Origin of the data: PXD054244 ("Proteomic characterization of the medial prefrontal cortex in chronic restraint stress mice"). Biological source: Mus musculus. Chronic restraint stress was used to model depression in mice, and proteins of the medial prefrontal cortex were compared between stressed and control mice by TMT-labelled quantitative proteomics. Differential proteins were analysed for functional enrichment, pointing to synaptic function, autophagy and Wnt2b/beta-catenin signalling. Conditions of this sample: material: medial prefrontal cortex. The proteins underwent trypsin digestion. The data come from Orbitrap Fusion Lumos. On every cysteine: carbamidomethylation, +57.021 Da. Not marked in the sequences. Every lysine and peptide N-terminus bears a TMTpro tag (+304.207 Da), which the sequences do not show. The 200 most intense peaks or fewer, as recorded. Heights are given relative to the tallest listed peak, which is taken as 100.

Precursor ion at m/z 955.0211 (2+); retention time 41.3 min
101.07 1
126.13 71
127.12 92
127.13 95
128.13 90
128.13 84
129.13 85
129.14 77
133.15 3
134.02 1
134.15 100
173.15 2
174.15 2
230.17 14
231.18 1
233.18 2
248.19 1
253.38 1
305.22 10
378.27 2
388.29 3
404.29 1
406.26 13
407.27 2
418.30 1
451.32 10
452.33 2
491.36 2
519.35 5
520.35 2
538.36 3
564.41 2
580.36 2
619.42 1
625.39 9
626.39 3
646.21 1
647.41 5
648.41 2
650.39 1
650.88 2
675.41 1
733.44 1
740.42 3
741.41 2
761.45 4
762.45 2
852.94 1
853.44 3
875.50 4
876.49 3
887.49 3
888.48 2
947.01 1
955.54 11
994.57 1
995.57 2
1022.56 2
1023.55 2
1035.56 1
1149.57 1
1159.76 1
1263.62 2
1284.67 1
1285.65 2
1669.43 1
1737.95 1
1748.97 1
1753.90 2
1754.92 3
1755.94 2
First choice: TIQNNFFDSSK, probability 99%
Precursor mass error: +2.0 ppm | Cleavages seen: 10 of 10 | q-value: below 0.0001 | Taxon: Mus musculus | Precursor neutral mass: 1908.028 Da
Peaks accounted for: 451.32 y1, 538.36 y2, 625.39 y3, 740.42 y4, 887.49 y5, 406.26 b1, 519.35 b2, 647.41 b3, 761.45 b4, 875.50 b5, 1022.56 b6, 1284.67 b8, 378.27 a1, 491.36 a2, 619.42 a3, 994.57 a6, 101.07 Imm-Q, 305.22 intact tag, 126.13 reporter, 127.12 reporter, 127.13 reporter, 128.13 reporter, 128.13 reporter, 129.13 reporter, 129.14 reporter, 133.15 reporter, 134.15 reporter, 407.27 b1 isotope, 452.33 y1 isotope, 520.35 b2 isotope, 626.39 y3 isotope, 648.41 b3 isotope, 741.41 y4 isotope, 888.48 y5 isotope, 1023.55 b6 isotope